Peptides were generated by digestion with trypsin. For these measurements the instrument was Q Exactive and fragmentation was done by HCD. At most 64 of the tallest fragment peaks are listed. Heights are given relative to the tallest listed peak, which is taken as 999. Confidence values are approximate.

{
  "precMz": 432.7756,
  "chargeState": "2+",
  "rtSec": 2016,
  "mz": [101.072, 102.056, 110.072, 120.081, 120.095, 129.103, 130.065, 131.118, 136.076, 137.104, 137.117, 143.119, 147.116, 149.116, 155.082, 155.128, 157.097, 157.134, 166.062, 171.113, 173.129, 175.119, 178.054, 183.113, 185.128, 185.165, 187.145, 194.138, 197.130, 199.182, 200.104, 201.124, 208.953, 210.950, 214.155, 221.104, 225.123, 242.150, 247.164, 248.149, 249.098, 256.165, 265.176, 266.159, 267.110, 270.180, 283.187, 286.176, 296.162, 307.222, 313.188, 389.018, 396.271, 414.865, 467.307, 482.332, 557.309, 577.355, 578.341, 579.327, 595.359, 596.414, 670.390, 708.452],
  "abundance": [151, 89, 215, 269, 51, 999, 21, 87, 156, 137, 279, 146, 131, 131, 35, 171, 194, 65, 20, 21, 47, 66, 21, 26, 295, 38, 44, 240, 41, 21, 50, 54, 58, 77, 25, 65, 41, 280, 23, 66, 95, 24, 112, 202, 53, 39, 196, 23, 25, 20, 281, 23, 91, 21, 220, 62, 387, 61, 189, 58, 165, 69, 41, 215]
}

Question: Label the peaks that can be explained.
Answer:
- a_2, 129.103
- int(IQA), 313.188
- y_1-H2O, 137.117
- y_4, 467.307
- y_6, 708.452
- y_2-NH3, 266.159
- y_2, 283.187
- b_2, 157.097
- y_5-NH3, 578.341
- y_1, 155.128
- Q immonium, 101.072
- y_2-H2O, 265.176
- y_3, 396.271
- b_3, 270.180

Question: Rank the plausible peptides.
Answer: GVIQAIQK[Label:13C(6)15N(2)]
Conf.: high, 99%
Other contenders: none found